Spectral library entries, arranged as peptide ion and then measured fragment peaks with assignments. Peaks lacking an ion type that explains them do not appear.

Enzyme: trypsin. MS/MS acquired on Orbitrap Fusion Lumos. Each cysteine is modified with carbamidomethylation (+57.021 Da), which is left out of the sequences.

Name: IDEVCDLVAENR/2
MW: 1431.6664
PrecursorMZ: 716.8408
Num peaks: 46
133.043 30 imm(C(cam))
175.119 83 y1
185.165 25 internal-LV-CO
201.123 159 a2
211.108 16 b2-H2O
213.159 18 internal-LV
217.082 24 internal-DE-CO
229.118 412 b2
245.077 166 internal-DE
260.106 21 internal-VC
272.135 59 y2-NH3
276.065 85 internal-CD
289.162 189 y2
328.187 19 internal-DLV
330.167 35 a3
340.152 17 b3-H2O
344.145 73 internal-DEV
358.161 310 b3
371.139 23 internal-EVC-H2O
375.133 42 internal-VCD
389.150 125 internal-EVC
401.180 15 y3-NH3
418.205 73 y3
429.235 32 a4
457.230 33 b4
472.215 43 y4-NH3
488.218 44 internal-VCDL
489.242 355 y4
504.176 23 internal-DEVC
588.311 255 y5
617.263 16 b5
684.367 14 y6-NH3
701.395 397 y6
732.287 33 b6
799.395 25 y7-NH3
816.425 388 y7
958.440 26 y8-H2O
959.425 72 y8-NH3
976.451 999 y8
1057.501 21 y9-H2O
1075.521 315 y9
1186.556 32 y10-H2O
1187.545 19 y10-NH3
1204.566 172 y10
1302.565 20 y11-NH3
1319.590 268 y11
Match confidence: near certain

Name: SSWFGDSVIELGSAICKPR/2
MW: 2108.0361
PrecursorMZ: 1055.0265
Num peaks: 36
175.119 36 y1
187.107 28 internal-SV
255.145 35 y2-NH3
272.172 115 y2
274.121 26 internal-SW
289.133 85 internal-CK
306.160 55 internal-WF-CO
320.123 32 internal-FGD
334.154 34 internal-WF
343.141 202 b3-H2O
361.152 91 b3
400.268 34 y3
407.158 25 internal-FGDS
480.225 25 a4
490.211 21 b4-H2O
508.223 27 b4
560.296 81 y4
662.258 32 b6-H2O
673.383 70 y5
680.270 22 b6
744.421 74 y6
749.289 29 b7-H2O
831.450 124 y7
871.446 31 y8-NH3
888.473 609 y8
1001.557 581 y9
1112.585 80 y10-H2O
1130.599 736 y10
1226.666 55 y11-NH3
1243.685 999 y11
1342.754 275 y12
1429.781 316 y13
1544.818 142 y14
1583.832 48 y15-H2O
1601.836 627 y15
1748.913 110 y16
Match confidence: near certain

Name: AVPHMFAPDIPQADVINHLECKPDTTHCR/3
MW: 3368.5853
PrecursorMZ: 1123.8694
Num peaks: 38
207.124 176 internal-PH-CO
213.087 133 internal-PD
226.119 90 internal-PQ
235.119 920 internal-PH
252.111 49 internal-NH
269.107 73 internal-HM
284.125 61 internal-APD
326.172 80 internal-PDI
366.160 222 internal-PHM
377.229 49 a4
405.225 82 b4
412.183 248 internal-PQAD
416.175 50 internal-HMF
472.211 81 y3
487.216 59 internal-HMFA
508.267 65 a5
511.251 88 internal-PQADV
513.229 128 internal-PHMF
536.265 115 b5
584.266 274 internal-PHMFA
674.305 552 y5
683.333 65 b6
737.350 59 b14-NH3²⁺
754.366 66 b7
886.385 732 y7
1014.477 126 y8
1079.531 61 b10
1174.514 280 y9
1202.570 179 y20²⁺
1303.555 446 y10
1416.640 430 y11
1667.735 331 y13
1780.825 77 y14
1879.892 152 y15
2274.050 255 y19-NH3
2291.069 999 y19
2598.211 192 y22-H2O
2616.234 712 y22
Match confidence: near certain

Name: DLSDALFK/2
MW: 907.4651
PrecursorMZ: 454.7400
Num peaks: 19
120.081 75 imm(F)
129.102 75 y1-H2O
130.086 33 y1-NH3
147.113 92 y1
185.128 22 internal-AL
187.071 11 internal-DA
201.124 999 a2
203.067 49 internal-SD
211.109 12 b2-H2O
229.119 69 b2
274.103 299 internal-SDA
276.171 36 y2-H2O
294.182 301 y2
300.156 28 internal-DAL
387.188 113 internal-LSDA
407.267 47 y3
478.304 129 y4
593.333 72 y5
680.364 488 y6
Match confidence: near certain